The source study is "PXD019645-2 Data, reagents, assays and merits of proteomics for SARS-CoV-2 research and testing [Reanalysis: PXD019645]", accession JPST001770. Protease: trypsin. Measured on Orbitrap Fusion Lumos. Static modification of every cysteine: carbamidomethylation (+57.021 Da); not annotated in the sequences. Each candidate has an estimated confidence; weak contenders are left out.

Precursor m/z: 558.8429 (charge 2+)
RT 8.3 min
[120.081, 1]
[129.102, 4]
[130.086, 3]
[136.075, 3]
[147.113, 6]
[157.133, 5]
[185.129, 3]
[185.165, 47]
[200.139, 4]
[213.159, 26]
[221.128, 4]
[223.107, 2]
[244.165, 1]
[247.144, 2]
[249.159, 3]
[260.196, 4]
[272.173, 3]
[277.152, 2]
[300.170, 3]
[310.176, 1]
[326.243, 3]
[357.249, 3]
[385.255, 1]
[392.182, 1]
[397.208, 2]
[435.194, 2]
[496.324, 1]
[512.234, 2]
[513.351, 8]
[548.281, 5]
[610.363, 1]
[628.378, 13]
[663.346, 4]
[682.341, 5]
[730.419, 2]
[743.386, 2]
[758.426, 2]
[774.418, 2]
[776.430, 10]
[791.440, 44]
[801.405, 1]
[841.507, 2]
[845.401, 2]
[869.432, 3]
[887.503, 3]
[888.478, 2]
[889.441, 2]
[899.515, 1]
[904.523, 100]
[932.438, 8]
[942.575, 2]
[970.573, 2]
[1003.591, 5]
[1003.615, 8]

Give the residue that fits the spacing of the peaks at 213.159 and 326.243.
That is a gap of 113.084, so it matches leucine or isoleucine (L/I) (residue mass 113.084).

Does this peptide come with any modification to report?
No, none to report.

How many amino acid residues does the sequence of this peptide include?
It has 9 residues.

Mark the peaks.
[(147.113, "y1"), (260.196, "y2"), (357.249, "y3"), (513.351, "y4"), (628.378, "y5"), (791.440, "y6"), (904.523, "y7"), (1003.591, "y8"), (213.159, "b2"), (326.243, "b3"), (970.573, "b8"), (129.102, "y1-H2O"), (130.086, "y1-NH3"), (496.324, "y4-NH3"), (610.363, "y5-H2O"), (774.418, "y6-NH3"), (887.503, "y7-NH3"), (185.165, "a2"), (942.575, "a8"), (249.159, "int LY-CO"), (277.152, "int LY"), (392.182, "int LYD"), (548.281, "int LYDR"), (136.075, "immonium Y")]

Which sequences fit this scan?
#1 LVLYDRPLK [very high]

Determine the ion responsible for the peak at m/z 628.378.
The peak at m/z 628.378 comes from y5, that is, the last 5 residues (DRPLK), charge 1+.